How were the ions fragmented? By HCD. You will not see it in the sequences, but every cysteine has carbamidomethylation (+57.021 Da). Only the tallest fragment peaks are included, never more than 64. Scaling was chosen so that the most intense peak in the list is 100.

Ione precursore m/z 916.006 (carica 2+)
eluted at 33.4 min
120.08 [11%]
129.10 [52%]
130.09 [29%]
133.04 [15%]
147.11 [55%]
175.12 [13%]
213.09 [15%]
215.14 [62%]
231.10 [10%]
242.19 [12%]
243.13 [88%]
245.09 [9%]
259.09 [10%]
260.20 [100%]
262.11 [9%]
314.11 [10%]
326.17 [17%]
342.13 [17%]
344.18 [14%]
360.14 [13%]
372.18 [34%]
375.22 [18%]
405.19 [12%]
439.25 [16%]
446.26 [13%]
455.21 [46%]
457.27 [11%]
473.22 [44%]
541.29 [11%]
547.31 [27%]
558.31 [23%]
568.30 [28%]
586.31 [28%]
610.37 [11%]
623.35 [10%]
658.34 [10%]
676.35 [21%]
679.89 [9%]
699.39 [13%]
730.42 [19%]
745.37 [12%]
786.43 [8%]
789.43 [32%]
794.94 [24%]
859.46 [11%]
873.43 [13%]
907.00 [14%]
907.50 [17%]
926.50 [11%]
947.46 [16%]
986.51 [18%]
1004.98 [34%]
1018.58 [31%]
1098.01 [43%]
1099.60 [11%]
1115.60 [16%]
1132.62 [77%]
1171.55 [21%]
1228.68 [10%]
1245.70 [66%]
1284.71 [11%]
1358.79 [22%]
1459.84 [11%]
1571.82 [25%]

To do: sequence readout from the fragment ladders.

The neutral mass is 1829.997 Da for the 2+ precursor at m/z 916.006.

y series, reading in from the C-terminus, initial value water plus a proton (19.018):
y1 147.11: +128.09 = K
y2 260.20: +113.09 = L/I
y3 375.22: +115.02 = D
y4 446.26: +71.04 = A
y5 547.31: +101.05 = T
y6 676.35: +129.04 = E
y7 789.43: +113.08 = L/I
y9 1018.58: +229.15 = a gap that fits K + T (order open)
y10 1132.62: +114.04 = N
y11 1245.70: +113.08 = L/I
y12 1358.79: +113.09 = L/I
y13 1459.84: +101.05 = T
Interval from the last y ion to the full peptide (MH+): 371.16 = an unresolved gap

We read the b series from the N-terminus, starting from a proton (1.007):
b2 243.13: +242.12 = a gap that fits E + L/I, or K + N (order open)
b3 372.18: +129.05 = E
b4 473.22: +101.04 = T
b5 586.31: +113.09 = L/I
b6 699.39: +113.08 = L/I
b? 1284.71: +585.32 = an unresolved gap
b? 1571.82: +287.11 = a gap that fits T + W (order open)
Going from the last b ion to the whole peptide (MH+ minus water): 241.17 = a gap that fits K + L/I (order open)

Result: (242.12 Da)ETLLN(229.15 Da)LETADLK, incomplete where a mass is shown. Read L as L or I.

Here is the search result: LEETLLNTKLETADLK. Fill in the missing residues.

242.12: LE, 242.127 by calculation
229.15: TK, 229.143 by calculation
Whole peptide: calculated 1829.999 Da, measured 1829.997.

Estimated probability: 0.99
Matched peaks:
y1 +K: 147.11
y2 +L: 260.20
y3 +D: 375.22
y4 +A: 446.26
y5 +T: 547.31
y6 +E: 676.35
y7 +L: 789.43
y9 +TK: 1018.58
y10 +N: 1132.62
y11 +L: 1245.70
y11++: 623.35
y12 +L: 1358.79
y12++: 679.89
y13 +T: 1459.84
y13++: 730.42
y14++ +E: 794.94
y15++ +E: 859.46
b2 +LE: 243.13
b3 +E: 372.18
b4 +T: 473.22
b5 +L: 586.31
b6 +L: 699.39
b11: 1284.71
b14 +TAD: 1571.82
y1-H2O: 129.10
y1-NH3: 130.09
y2-H2O: 242.19
y6-H2O: 658.34
y10-NH3: 1115.60
y11-NH3: 1228.68
y14-NH3++: 786.43
b4-H2O: 455.21
b5-H2O: 568.30
a2: 215.14
a3: 344.18
a5: 558.31
parent-H2O++: 907.00
parent-NH3++: 907.50
ET-H2O internal: 213.09
ET internal: 231.10
EE internal: 259.09
EET-H2O internal: 342.13
EET internal: 360.14
ETLL internal: 457.27